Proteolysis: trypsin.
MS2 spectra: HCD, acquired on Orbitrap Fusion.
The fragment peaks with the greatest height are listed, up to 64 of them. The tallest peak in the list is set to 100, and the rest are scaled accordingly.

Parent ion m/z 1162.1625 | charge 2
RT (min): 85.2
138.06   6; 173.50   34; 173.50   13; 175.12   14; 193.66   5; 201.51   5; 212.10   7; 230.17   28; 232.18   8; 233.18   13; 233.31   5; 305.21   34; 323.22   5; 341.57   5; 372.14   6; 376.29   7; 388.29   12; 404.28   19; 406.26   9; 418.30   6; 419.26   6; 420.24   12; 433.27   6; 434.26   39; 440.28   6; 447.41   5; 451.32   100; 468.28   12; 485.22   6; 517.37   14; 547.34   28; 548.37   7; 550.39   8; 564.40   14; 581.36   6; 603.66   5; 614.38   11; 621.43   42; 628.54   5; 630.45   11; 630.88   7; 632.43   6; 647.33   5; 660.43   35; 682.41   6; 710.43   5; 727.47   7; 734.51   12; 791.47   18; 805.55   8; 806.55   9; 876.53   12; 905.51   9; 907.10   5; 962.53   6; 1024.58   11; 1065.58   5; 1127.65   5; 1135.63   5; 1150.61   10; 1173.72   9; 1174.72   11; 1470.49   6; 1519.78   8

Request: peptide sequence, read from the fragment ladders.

The 2+ precursor ion, m/z 1162.1625, has neutral mass 2322.310 Da.

y-ion series, C-terminus onward, starting at 19.018 (water plus a proton):
y1 451.32: +432.30 = K(+304.21)
y2 564.40: +113.08 = L/I
y3 621.43: +57.03 = G
y4 734.51: +113.08 = L/I
y5 805.55: +71.04 = A
y? 1173.72: +368.17 = a gap, left open
Whole peptide (MH+) minus the last y ion: 1149.60 = a gap, left open

b series, N-terminal end first, starting from the mass of a proton (1.007):
b1 434.26: +433.25 = E with the terminal +304.21
b2 547.34: +113.08 = L/I
b3 660.43: +113.09 = L/I
b4 791.47: +131.04 = M
b5 905.51: +114.04 = N
b6 962.53: +57.02 = G
b8 1150.61: +188.08 = a gap (could be G + M, or S + T, in either order)

So far the sequence reads (tmtpro)-ELLMNG[188.08][368.17]ALGLK(tmtpro), with masses in place of the unread parts. L = Leu or Ile.

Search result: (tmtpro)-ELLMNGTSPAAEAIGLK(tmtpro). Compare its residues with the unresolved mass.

TS weighs 188.080, for the gap of 188.08.
PAAE weighs 368.170, for the gap of 368.17.
The peptide's calculated mass is 2322.311 Da.

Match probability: 99%
Peak annotations:
* 451.32 = y(1)
* 564.40 = y(2)
* 621.43 = y(3)
* 734.51 = y(4)
* 805.55 = y(5)
* 1173.72 = y(9)
* 630.88 = y(10)++
* 434.26 = b(1)
* 547.34 = b(2)
* 660.43 = b(3)
* 791.47 = b(4)
* 905.51 = b(5)
* 962.53 = b(6)
* 1150.61 = b(8)
* 406.26 = a(1)
* 632.43 = a(3)
* 305.21 = tag ion
* 1174.72 = y(9) M+1